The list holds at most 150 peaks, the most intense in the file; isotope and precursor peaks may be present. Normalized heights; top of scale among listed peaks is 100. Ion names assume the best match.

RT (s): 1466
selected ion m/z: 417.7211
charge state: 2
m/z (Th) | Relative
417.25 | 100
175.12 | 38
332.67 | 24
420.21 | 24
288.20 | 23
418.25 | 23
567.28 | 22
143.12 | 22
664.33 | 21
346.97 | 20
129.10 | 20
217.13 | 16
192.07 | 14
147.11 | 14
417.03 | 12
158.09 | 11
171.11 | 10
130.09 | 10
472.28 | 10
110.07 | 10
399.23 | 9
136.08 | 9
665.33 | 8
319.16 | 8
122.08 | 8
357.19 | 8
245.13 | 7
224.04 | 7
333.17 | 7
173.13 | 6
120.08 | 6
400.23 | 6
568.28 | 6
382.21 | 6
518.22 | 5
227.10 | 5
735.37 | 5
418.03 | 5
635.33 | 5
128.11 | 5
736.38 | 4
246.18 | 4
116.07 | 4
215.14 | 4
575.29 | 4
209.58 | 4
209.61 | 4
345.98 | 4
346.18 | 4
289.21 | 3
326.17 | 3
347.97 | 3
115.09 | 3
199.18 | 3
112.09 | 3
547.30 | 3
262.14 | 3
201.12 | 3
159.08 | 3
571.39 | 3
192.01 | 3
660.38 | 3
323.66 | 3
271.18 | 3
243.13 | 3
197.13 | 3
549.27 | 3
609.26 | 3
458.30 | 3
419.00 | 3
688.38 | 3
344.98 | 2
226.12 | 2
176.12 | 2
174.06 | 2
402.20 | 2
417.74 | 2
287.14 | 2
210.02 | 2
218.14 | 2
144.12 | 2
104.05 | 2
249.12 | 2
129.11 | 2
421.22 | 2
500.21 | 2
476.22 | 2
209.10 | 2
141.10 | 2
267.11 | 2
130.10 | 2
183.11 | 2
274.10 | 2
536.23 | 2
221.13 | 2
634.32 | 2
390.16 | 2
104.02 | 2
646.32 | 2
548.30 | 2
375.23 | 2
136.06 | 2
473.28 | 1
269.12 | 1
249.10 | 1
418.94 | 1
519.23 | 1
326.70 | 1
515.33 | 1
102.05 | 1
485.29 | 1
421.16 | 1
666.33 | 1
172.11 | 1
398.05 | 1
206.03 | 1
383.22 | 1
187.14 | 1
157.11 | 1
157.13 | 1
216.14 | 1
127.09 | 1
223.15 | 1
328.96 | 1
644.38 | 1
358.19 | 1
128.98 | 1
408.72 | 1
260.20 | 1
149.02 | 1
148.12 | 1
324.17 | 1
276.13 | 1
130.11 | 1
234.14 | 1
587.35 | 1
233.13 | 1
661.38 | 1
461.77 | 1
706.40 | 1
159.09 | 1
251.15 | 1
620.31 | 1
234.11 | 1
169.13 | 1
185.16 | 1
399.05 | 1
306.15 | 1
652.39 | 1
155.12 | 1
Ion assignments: 120.08 imm F, 129.10 y1-H2O, 130.09 y1-NH3, 143.12 a2, 144.12 a2 13C, 147.11 y1, 148.12 y1 13C, 171.11 b2, 172.11 b2 13C, 262.14 y2, 274.10 internal TGD, 319.16 y3, 323.66 y6-H2O 2+, 324.17 y6-H2O 2+ 13C, 332.67 y6 2+, 333.17 y6 2+ 13C, 346.18 internal PFT, 402.20 y4-H2O, 420.21 y4, 518.22 internal PFTGD, 549.27 y5-H2O, 567.28 y5, 568.28 y5 13C, 646.32 y6-H2O, 664.33 y6, 665.33 y6 13C, 666.33 y6 13C2, 735.37 y7
Suggested sequence: VAPFTGDK
Probability correct: 0.99
Modified residues: none
Precursor mass error: -0.8 ppm
Explained intensity: 30%

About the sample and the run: Digestion protease: trypsin. Measurements were performed with Q Exactive HF as the instrument.